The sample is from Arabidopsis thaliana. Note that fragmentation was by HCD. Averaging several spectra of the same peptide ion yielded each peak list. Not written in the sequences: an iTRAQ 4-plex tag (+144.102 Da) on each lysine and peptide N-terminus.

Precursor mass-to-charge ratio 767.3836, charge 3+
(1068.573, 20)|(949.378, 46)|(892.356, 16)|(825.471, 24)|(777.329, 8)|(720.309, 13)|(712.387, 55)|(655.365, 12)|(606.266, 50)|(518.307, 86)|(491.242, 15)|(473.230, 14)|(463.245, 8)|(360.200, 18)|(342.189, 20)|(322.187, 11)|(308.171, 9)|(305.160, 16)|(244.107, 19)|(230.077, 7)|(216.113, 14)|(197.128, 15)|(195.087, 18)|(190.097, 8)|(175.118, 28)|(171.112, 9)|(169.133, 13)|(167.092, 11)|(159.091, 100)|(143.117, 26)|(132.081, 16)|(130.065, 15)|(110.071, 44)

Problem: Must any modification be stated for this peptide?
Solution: No reportable modification.

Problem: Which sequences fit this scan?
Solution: AGSMDNGDGIAVGWLGHPVFR
ID confidence: very strong, 99%

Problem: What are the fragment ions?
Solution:
m/z 175.12: y1
m/z 322.19: y2
m/z 518.31: y4
m/z 655.37: y5
m/z 712.39: y6
m/z 825.47: y7
m/z 1068.57: y9
m/z 360.20: b3
m/z 491.24: b4
m/z 606.27: b5
m/z 720.31: b6
m/z 777.33: b7
m/z 892.36: b8
m/z 949.38: b9
m/z 305.16: y2-NH3
m/z 342.19: b3-H2O
m/z 473.23: b4-H2O
m/z 463.25: a4
m/z 143.12: int(GI-CO)
m/z 167.09: int(GH-CO)
m/z 169.13: int(PV-CO)
m/z 171.11: int(GI)
m/z 195.09: int(GH)
m/z 197.13: int(PV)
m/z 216.11: int(GW-CO)
m/z 230.08: int(DN)
m/z 244.11: int(GW)
m/z 308.17: int(LGH)
m/z 110.07: immonium H
m/z 159.09: immonium W

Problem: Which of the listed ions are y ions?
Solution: y1, y2, y4, y5, y6, y7 and y9.

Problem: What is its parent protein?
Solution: Photosystem II CP47 reaction center protein (psbB, P56777), residues 327 to 347.